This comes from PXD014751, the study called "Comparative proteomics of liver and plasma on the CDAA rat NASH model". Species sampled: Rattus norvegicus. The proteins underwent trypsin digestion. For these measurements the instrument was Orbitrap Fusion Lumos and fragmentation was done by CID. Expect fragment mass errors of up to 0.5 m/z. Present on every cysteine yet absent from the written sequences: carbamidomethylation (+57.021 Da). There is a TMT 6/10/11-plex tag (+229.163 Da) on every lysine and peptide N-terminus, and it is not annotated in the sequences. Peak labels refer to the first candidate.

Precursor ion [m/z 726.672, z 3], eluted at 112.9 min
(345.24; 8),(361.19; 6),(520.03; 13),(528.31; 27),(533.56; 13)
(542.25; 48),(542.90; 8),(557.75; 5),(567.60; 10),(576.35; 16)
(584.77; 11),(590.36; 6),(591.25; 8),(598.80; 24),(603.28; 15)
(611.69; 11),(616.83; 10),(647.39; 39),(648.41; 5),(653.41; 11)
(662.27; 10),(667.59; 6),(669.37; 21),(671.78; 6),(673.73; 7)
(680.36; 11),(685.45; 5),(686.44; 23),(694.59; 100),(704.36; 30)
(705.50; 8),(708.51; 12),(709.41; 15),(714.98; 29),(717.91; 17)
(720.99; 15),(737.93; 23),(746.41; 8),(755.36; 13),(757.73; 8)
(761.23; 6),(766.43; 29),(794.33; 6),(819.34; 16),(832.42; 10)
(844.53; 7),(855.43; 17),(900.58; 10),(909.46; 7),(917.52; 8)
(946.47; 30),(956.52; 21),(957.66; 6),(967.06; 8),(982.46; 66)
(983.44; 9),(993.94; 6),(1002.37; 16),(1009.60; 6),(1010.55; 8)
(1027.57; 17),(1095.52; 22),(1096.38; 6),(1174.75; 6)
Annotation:
  361.19 y3 +GER
  591.25 y5 +TE
  819.34 y7 +DL
  982.46 y8 +Y
  1095.52 y9 +L
  616.83 y10^2+ +H
  673.73 y11^2+ +N
  709.41 y12^2+ +A
  766.43 y14^2+ +GG
  647.39 b4
  761.23 b6 +GG
  832.42 b7 +A
  946.47 b8 +N
  542.25 b9^2+ +H
  598.80 b10^2+ +L
  680.36 b11^2+ +Y
  794.33 b13^2+ +DL
  909.46 b15^2+ +TE
  1002.37 b17^2+ +GE
  900.58 b15-H2O^2+
  704.36 y6 or b5
  737.93 y13^2+ or b12^2+
  720.99 prec-H2O^3+
  648.41 b4 isotope
  983.44 y8 isotope
  1096.38 y9 isotope
Top candidate: ACADGGANHLYDLTEGER
Conf.: 99%
Lower-ranked matches: -
Modifications: only the fixed ones | Elemental formula: C87[13C]4H141N26[15N]O33S | Monoisotopic mass: 2177.0010 Da | Share of listed intensity explained: 47% | Bond coverage: 10 of 17 | Protein: Thiamine pyrophosphokinase (Tpk1, A0A9K3Y7A3) | Observed mass: 2176.994 Da | Order not shown by the fragments: A1-D4, D12-L13, T14-E15, G16-E17